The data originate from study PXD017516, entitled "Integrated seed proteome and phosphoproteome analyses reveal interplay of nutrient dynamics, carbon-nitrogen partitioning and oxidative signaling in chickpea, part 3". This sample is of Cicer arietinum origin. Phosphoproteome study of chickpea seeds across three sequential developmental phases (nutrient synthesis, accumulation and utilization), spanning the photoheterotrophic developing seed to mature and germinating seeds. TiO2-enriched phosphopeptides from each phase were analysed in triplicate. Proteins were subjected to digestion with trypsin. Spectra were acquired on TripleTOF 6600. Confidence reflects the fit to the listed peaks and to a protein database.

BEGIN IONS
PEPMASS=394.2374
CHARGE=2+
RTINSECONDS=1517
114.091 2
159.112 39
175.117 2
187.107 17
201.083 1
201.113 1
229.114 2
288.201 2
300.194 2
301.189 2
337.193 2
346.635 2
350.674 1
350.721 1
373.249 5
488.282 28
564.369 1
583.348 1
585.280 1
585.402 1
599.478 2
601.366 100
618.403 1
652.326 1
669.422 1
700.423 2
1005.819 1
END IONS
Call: SVLAELR
Confidence in the match: fairly confident, 95%
Formula: C34H62N10O11; Mass error: +0.4 ppm; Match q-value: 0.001; Organism: Cicer arietinum; Precursor neutral mass: 786.460 Da; Order not shown by the fragments: A4-E5
Annotation:
159.112 a2
175.117 y1
187.107 b2
288.201 y2
300.194 b3
301.189 y5(2+)
350.721 y6(2+)
488.282 y4
583.348 y5-H2O
601.366 y5
700.423 y6